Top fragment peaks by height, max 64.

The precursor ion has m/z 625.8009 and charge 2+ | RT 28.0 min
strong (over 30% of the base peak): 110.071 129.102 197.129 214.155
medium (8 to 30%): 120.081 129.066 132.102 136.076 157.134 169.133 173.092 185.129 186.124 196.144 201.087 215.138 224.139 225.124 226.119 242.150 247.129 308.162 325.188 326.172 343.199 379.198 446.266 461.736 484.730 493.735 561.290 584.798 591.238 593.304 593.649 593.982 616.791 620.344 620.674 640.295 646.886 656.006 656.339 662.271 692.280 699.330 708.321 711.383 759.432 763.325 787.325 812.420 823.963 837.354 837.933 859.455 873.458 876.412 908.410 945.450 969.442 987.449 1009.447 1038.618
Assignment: QLTAEDM[Oxidation]KAID (confident, 99%)
Modifications: oxidation on M7
Chemical formula: C51H87N13O21S
Mass error: +1.0 ppm
Explained intensity: 34%
Measured neutral mass: 1249.587 Da
Order not fixed by the main ion series: Q1-L2, K8-A9, I10-D11
Fragment matches:
* 247.129 = y2
* 446.266 = y4
* 593.304 = y5
* 708.321 = y6
* 837.354 = y7
* 908.410 = y8
* 1009.447 = y9
* 242.150 = b2
* 343.199 = b3
* 945.450 = y9-CH4SO
* 224.139 = b2-H2O
* 225.124 = b2-NH3
* 325.188 = b3-H2O
* 326.172 = b3-NH3
* 640.295 = b6-H2O
* 787.325 = b7-H2O
* 987.449 = b9-NH3
* 493.735 = b9-H2O 2+
* 214.155 = a2
* 616.791 = p-H2O 2+

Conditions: The study's record names Escherichia coli and Homo sapiens. The study asks whether proteasome-derived peptides act as antimicrobial defense peptides and how proteasome composition changes during bacterial infection. A549 lung epithelial cells were infected with Salmonella enterica for 1 or 4 hours in triplicate and analysed by whole-cell shotgun proteomics, peptidomics of proteasome-derived peptides (MAPP) and proteasome pull-down proteomics. Conditions of this sample: strain: A549; material: cells. No protease was added before measurement. MS/MS on Orbitrap Exploris 480, fragmentation by HCD.